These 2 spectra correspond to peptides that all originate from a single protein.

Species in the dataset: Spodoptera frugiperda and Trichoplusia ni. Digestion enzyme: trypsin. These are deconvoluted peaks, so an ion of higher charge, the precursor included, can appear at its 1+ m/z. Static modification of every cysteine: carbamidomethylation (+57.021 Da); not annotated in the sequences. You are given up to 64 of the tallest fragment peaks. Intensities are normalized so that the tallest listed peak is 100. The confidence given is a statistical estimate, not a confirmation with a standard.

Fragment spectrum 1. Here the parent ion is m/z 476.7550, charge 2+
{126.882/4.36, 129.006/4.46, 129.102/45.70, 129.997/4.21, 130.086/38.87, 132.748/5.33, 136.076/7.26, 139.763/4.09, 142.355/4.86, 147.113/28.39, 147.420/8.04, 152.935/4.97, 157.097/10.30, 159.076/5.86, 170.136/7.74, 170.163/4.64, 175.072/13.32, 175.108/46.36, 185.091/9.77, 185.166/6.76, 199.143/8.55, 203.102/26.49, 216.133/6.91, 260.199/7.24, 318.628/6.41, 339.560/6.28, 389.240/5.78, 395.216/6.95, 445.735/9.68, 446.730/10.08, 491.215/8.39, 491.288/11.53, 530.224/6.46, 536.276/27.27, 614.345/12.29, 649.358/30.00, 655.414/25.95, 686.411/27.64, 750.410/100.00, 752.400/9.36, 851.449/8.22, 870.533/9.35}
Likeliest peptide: TTTIM[+15.9949]ELK
Est. probability: 0.99
Marked peaks: 129.10 is y_1-H2O+, 130.09 is y_1-NH3+, 147.11 is y_1+, 175.11 is a_2+, 185.09 is b_2-H2O+, 203.10 is b_2+, 260.20 is y_2+, 389.24 is y_3+, 491.22 is int. TIM[+15.9949]E, 536.28 is y_4+, 649.36 is y_5+, 686.41 is y_6-CH4SO+, 750.41 is y_6+, 851.45 is y_7+

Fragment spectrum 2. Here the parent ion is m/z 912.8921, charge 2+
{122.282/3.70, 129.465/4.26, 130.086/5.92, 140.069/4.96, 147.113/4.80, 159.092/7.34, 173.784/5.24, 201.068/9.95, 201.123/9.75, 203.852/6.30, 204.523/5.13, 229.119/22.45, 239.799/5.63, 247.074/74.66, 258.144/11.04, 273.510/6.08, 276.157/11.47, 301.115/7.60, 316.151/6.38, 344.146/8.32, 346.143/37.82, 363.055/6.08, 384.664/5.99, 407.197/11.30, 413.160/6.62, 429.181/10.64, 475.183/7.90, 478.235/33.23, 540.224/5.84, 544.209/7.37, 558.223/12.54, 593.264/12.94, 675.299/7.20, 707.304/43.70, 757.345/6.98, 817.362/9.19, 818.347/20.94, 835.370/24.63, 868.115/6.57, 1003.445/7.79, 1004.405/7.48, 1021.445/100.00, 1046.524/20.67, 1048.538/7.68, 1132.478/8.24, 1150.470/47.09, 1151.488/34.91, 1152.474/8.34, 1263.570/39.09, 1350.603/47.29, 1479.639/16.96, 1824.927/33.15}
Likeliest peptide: MDVESLEWQNDAMEK
Est. probability: 0.99
Marked peaks: 130.09 is y_1-NH3+, 147.11 is y_1+, 159.09 is imm W, 201.12 is int. SL, 229.12 is int. VE, 247.07 is b_2+, 258.14 is y_2-H2O+, 276.16 is y_2+, 301.12 is int. NDA, 316.15 is int. VES, 344.15 is int. DVE, 346.14 is b_3+, 407.20 is y_3+, 475.18 is b_4+, 478.24 is y_4+, 544.21 is b_5-H2O+, 593.26 is y_5+, 675.30 is b_6+, 707.30 is y_6+, 817.36 is y_7-H2O+, 818.35 is y_7-NH3+, 835.37 is y_7+, 1003.45 is y_8-H2O+, 1004.41 is y_8-NH3+, 1021.45 is y_8+, 1132.48 is y_9-H2O+, 1150.47 is y_9+, 1263.57 is y_10+, 1350.60 is y_11+, 1479.64 is y_12+

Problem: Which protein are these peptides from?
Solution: Centromere-associated protein E-like isoform X1 (LOC113505257, A0A7E5WSC0, Trichoplusia ni).